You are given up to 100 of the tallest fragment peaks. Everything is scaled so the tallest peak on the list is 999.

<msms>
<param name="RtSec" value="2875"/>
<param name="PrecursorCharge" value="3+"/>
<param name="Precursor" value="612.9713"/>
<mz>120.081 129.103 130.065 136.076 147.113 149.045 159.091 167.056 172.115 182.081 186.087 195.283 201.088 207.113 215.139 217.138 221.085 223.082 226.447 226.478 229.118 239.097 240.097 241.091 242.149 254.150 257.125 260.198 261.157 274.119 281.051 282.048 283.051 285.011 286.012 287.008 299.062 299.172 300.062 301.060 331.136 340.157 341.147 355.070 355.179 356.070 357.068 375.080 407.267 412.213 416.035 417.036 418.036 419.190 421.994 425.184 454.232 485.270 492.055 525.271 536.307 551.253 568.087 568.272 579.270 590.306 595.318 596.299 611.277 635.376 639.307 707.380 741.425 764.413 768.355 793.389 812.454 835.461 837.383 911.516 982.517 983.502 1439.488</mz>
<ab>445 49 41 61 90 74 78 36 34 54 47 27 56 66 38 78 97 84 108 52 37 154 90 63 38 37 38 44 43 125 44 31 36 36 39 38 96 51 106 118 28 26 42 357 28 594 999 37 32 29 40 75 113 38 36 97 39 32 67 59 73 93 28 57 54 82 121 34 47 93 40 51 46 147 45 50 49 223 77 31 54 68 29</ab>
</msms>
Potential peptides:
1) VGPENAAESFAEVEFIK, 99%
Formula: C83H125N19O28; Calculated mass: 1835.8941 Da; Mass error: -1.1 ppm; Share of listed intensity explained: 23%; Bonds covered: 12 of 16; Neutral mass: 1835.892 Da; Order not fixed by the main ion series: V1-P3, E4-A6
Assignments: y1 +K at 147.113; y2 +I at 260.198; y3 +F at 407.267; y4 +E at 536.307; y5 +V at 635.376; y6 +E at 764.413; y7 +A at 835.461; y8 +F at 982.517; b3 +VGP at 254.150; b6 +ENA at 568.272; b7 +A at 639.307; b8 +E at 768.355; b6-NH3 at 551.253; b9-H2O at 837.383; a2 at 129.103; NAA internal at 257.125; PEN internal at 341.147; F immonium at 120.081

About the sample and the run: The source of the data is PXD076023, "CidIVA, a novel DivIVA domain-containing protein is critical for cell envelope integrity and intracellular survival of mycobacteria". Conditions of this sample: organism: Mycobacterium smegmatis; material: cell lysate immunoprecipitate; treatment: anti-FLAG pull-down; time: 12 h growth. Proteolysis: trypsin. How were the spectra acquired? On orbitrap, using HCD.